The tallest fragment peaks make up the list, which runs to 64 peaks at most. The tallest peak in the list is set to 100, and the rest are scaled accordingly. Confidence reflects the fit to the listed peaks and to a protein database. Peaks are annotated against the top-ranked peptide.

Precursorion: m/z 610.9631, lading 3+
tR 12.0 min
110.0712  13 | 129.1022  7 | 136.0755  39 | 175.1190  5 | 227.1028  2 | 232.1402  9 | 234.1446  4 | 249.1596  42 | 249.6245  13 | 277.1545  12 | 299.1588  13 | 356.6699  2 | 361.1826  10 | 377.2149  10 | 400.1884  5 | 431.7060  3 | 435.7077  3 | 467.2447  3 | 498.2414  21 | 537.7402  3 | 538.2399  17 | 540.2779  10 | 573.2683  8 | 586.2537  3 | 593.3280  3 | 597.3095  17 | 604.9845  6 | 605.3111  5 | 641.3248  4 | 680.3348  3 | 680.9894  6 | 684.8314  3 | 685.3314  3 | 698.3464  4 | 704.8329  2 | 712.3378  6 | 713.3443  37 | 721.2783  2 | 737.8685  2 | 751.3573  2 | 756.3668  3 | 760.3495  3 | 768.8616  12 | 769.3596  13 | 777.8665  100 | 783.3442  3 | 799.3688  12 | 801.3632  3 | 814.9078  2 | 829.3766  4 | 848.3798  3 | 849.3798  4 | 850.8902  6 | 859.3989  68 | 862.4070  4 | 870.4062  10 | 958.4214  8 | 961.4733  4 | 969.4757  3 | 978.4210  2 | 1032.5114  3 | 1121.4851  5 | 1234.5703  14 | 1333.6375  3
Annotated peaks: 110.0712 immonium H | 136.0755 immonium Y | 175.1190 y1 | 232.1402 y2 | 249.1596 a2 | 249.6245 y4^2 | 277.1545 b2 | 299.1588 y5^2 | 356.6699 y6^2 | 361.1826 y3 | 400.1884 y7^2 | 431.7060 b7^2 | 435.7077 y8^2 | 498.2414 y4 | 573.2683 y15^3 | 597.3095 y5 | 684.8314 y12^2 | 685.3314 y12^2 isotope | 704.8329 y13-NH3^2 | 712.3378 y6 | 713.3443 y13^2 | 768.8616 y14-H2O^2 | 769.3596 y14-NH3^2 | 777.8665 y14^2 | 799.3688 y7 | 850.8902 y15-NH3^2 | 859.3989 y15^2 | 862.4070 b7 | 870.4062 y8 | 961.4733 b8 | 969.4757 y9 | 1032.5114 b9 | 1234.5703 b11 | 1333.6375 b12
Rank 1: LYEGNREVASDVHEGR (confidence 99%)
Mods: none | Elemental formula: C76H119N25O28 | Theoretical neutral mass: 1829.8656 Da | Precursor mass error: +1.0 ppm | Explained intensity: 79% | Backbone bonds with an ion: 13 of 15 | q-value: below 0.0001 | Protein match: Alpha-N-acetylglucosaminidase (Amuc_1220, B2URG0) | Neutral mass: 1829.867 Da | Order taken from the database: N5-E7
Likely co-fragmented peptide: APKLRKCQNCGSSTPGHTACPNCGTYTTR [z=5] - 377.2149 y3 | 540.2779 y4 | 641.3248 y5 | 698.3464 y6

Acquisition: The sample originates from Akkermansia muciniphila ATCC BAA-835. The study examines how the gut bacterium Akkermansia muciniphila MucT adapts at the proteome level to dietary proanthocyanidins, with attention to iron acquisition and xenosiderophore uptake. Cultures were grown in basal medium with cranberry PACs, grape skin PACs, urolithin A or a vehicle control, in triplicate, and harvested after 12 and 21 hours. The sample: strain: MucT (ATCC BAA-835); material: cells; medium: basal medium; treatment: vehicle control; time: 21 h. Cleavage enzyme: trypsin. The fragmentation method was HCD, and the measurements were made on Orbitrap Exploris 480.